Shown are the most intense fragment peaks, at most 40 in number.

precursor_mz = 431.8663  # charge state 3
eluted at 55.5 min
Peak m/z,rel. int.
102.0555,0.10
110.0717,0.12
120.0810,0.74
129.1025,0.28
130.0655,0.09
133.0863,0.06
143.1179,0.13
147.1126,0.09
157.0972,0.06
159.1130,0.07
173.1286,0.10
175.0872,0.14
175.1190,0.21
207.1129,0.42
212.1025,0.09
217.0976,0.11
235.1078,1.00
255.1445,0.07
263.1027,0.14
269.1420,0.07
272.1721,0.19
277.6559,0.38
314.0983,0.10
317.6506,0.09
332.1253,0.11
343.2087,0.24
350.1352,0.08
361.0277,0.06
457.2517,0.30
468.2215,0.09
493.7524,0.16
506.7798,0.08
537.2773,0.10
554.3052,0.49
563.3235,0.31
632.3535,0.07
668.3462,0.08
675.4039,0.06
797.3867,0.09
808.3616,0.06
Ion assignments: y1 +R 175.1190; y2 +P 272.1721; y3 +A 343.2087; y4 +N 457.2517; y5 +P 554.3052; y5^2+ 277.6559; y6 +N 668.3462; y7 +E 797.3867; b2 +DF 263.1027; b3 +S 350.1352; y2-NH3 255.1445; y5-NH3 537.2773; y5-NH3^2+ 269.1420; b3-H2O 332.1253; a2 235.1078; int. NP 212.1025; imm E 102.0555; imm F 120.0810
Best match: DFSFENPNAPR 99%
Theoretical neutral mass: 1292.5786 Da
Precursor error: -1.2 ppm
Cleavages seen: 9 of 10
Protein match: Protein-export protein SecB (secB, A0ABX6EHH8)
Measured neutral mass: 1292.577 Da
Stretches of unproven order: D1-F2

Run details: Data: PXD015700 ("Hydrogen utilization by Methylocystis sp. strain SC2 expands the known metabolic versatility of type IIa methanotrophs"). Taxonomy: Methylocystis hydrogenophila. Recorded for this sample: strain: SC2; material: cells. The proteins had been digested by trypsin. For these measurements the instrument was Q Exactive.